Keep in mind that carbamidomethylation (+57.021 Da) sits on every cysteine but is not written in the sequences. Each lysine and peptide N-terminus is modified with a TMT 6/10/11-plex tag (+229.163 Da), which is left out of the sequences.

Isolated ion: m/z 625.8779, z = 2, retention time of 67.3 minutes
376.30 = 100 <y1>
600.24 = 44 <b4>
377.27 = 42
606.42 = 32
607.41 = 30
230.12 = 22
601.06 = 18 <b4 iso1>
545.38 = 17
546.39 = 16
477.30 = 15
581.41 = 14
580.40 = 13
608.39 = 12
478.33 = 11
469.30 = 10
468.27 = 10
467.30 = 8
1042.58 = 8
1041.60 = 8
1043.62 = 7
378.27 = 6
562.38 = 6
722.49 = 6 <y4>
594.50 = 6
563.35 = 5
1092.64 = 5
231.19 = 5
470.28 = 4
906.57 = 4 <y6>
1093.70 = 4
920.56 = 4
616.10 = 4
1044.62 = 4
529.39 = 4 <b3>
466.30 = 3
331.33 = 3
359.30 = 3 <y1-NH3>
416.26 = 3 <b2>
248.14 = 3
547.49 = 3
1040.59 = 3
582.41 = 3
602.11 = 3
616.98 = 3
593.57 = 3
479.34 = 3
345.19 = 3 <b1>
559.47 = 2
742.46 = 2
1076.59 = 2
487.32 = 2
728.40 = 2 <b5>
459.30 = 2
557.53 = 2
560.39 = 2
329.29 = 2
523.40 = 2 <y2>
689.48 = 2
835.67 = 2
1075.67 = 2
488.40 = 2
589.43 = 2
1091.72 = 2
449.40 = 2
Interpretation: DAIAQFK 0.99
Modifications: only the fixed ones | Chemical formula: C52[13C]8H97N11[15N]2O15 | Calculated monoisotopic mass: 1249.7436 Da | Mass error: -1.9 ppm | Intensity explained: 33% | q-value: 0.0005 | Protein: Uncharacterized AAA domain-containing protein ycf46 (Synpcc7942_0417, Q31R70) | Location: 104-110 | Protein's organism: Synechococcus elongatus | Observed mass: 1249.741 Da

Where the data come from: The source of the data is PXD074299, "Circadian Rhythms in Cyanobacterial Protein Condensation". The sample derives from Synechococcus elongatus PCC 7942 = FACHB-805. The study asks how the circadian clock controls glycogen metabolism in the cyanobacterium Synechococcus elongatus PCC 7942, focusing on rhythmic condensation of glycogen synthase GlgA. Cells collected at dawn and dusk were separated into insoluble pellet and soluble supernatant fractions, and their proteomes were compared by TMT-labelled quantitative proteomics. Pellet and supernatant proteins chloroform-methanol extracted, trypsin digested, TMT labelled and fractionated; nano C18 Reprosil column, 180 min ACN gradient, Orbitrap Fusion Lumos DDA top20 HCD. Sample conditions: strain: PCC 7942; time: dusk; extract: insoluble pellet fraction. Enzyme used for proteolysis: trypsin. Acquired on Orbitrap Fusion Lumos with CID. Expect fragment mass errors of up to 0.5 m/z.